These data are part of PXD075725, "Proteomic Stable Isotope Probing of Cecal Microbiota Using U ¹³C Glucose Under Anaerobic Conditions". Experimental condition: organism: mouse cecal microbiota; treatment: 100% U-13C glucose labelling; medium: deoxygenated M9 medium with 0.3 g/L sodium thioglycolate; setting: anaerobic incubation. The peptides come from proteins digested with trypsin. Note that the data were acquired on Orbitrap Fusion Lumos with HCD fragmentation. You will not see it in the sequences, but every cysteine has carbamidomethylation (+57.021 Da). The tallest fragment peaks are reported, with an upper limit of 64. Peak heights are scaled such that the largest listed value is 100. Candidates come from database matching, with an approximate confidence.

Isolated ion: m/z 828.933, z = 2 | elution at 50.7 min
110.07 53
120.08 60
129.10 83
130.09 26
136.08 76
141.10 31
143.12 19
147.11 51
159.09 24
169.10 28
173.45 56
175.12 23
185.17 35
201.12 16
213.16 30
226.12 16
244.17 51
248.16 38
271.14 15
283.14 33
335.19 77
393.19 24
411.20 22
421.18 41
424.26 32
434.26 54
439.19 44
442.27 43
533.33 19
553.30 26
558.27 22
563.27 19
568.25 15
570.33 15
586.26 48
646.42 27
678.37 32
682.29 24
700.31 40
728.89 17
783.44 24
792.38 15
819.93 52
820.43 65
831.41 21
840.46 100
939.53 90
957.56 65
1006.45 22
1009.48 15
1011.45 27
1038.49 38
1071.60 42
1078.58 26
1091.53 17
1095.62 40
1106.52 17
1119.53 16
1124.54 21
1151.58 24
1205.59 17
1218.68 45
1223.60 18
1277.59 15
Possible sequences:
* EATHFNPVDLVVSTK [firm, 99%]
Molecular formula: C74H117N19O24; Explained intensity: 52%; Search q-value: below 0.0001
Peak labels: 110.07 Imm-H | 120.08 Imm-F | 129.10 y1-H2O | 130.09 y1-NH3 | 147.11 y1 | 248.16 y2 | 335.19 y3 | 411.20 a4 | 421.18 b4-H2O | 434.26 y4 | 439.19 b4 | 533.33 y5 | 558.27 a5 | 568.25 b5-H2O | 586.26 b5 | 646.42 y6 | 678.37 y12^2+ | 682.29 b6-H2O | 700.31 b6 | 728.89 y13^2+ | 819.93 precursor-H2O^2+ | 820.43 precursor-NH3^2+ | 957.56 y9 | 1011.45 b9 | 1071.60 y10 | 1106.52 b10-H2O | 1124.54 b10 | 1205.59 b11-H2O | 1218.68 y11 | 1223.60 b11
Another precursor seems to contribute: VLEPHDGEELTGLGVVGNVQPTPK, charge 3, m/z 829.10; its peaks: 213.16 b2 | 244.17 y2 | 442.27 y4 | 570.33 y5 | 783.44 y7 | 840.46 y8 | 939.53 y9 | 1006.45 b9 | 1095.62 y11